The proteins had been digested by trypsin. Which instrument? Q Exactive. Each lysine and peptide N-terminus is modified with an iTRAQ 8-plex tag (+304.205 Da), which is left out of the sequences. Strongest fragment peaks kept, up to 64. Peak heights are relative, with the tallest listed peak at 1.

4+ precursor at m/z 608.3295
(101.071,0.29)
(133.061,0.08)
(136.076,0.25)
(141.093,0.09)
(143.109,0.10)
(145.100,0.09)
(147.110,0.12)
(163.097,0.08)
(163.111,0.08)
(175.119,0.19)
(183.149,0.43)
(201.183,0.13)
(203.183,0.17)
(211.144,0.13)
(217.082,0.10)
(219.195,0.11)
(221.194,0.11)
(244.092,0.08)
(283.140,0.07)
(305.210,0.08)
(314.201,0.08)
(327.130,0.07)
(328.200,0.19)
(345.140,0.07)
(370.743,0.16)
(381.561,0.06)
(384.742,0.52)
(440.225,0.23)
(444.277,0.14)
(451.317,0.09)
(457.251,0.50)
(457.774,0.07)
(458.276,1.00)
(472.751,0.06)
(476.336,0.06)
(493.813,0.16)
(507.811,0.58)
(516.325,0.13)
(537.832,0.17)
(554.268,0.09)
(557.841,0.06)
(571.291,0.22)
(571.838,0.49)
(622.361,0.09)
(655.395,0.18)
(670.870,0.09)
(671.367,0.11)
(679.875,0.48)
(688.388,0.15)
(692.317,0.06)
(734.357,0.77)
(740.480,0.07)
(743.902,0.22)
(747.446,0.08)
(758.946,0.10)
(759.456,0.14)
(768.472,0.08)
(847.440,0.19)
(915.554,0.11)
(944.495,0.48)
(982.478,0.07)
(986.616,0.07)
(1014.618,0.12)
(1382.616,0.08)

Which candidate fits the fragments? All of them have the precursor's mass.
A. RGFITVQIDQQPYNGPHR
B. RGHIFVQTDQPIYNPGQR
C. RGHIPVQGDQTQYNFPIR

The peptide is RGHIFVQTDQPIYNPGQR (B).

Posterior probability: 99%
Interpreted peaks: 101.071 imm Q; 136.076 imm Y; 175.119 y1; 183.149 internal PI-CO; 211.144 internal PI; 217.082 internal TD; 244.092 internal DQ; 283.140 internal PGQ; 305.210 tag ion; 327.130 internal QTD-H2O; 328.200 b3^2+; 345.140 internal QTD; 381.561 b7^3+; 384.742 b4^2+; 440.225 y4-NH3; 457.251 y4; 458.276 b5^2+; 472.751 y8^2+; 507.811 b6^2+; 554.268 y5-NH3; 571.291 y5; 571.838 b7^2+; 622.361 b8^2+; 655.395 b3; 670.870 b9-H2O^2+; 671.367 b9-NH3^2+; 679.875 b9^2+; 734.357 y6; 740.480 a4; 743.902 b10^2+; 768.472 b4; 847.440 y7; 915.554 b5; 944.495 y8; 986.616 a6; 1014.618 b6